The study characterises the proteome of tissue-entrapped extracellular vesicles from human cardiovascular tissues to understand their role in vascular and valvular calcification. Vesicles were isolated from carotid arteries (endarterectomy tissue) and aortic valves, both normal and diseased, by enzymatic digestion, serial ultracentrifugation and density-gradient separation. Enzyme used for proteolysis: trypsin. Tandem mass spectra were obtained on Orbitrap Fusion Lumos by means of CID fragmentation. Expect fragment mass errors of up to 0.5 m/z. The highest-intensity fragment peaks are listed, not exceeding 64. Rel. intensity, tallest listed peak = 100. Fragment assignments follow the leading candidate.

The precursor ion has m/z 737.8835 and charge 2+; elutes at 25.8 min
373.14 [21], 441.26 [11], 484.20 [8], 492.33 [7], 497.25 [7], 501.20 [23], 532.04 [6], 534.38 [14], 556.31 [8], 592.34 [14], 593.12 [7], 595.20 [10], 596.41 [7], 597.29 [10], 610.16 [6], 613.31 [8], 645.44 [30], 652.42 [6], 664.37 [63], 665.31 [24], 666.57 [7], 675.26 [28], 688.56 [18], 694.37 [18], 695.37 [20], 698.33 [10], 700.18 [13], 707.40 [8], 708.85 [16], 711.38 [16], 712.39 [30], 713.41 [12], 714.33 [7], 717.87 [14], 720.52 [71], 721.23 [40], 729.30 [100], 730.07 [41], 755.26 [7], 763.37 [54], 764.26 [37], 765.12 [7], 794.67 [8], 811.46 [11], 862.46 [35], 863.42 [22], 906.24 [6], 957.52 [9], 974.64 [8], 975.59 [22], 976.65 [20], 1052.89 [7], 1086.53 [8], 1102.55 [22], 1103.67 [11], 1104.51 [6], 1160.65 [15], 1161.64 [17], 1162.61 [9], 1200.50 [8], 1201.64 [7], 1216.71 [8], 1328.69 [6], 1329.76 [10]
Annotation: 373.14 = y3; 501.20 = y4; 664.37 = y5; 763.37 = y6; 862.46 = y7; 975.59 = y8; 1160.65 = y10; 688.56 = y12(2+); 613.31 = b6; 712.39 = b7; 811.46 = b8; 974.64 = b9; 1102.55 = b10; 1328.69 = b12; 484.20 = y4-NH3; 1086.53 = y9-NH3; 694.37 = b7-H2O; 695.37 = b7-NH3; 957.52 = b9-NH3 or y8-H2O; 729.30 = prec-H2O(2+); 665.31 = y5 13C; 713.41 = b7 13C; 863.42 = y7 13C
Sequences that fit:
* VSQGQLVVM[Dioxidation]QPEK (probable)
Mods: dioxidation on M9
Elemental formula: C62H107N17O22S
Mass error: +1.8 ppm
Cleavages seen: 9 of 12
Source protein: Protein disulfide-isomerase A4 (PDIA4, P13667)
Location: 350-362
Protein's organism: Homo sapiens
Neutral mass: 1473.752 Da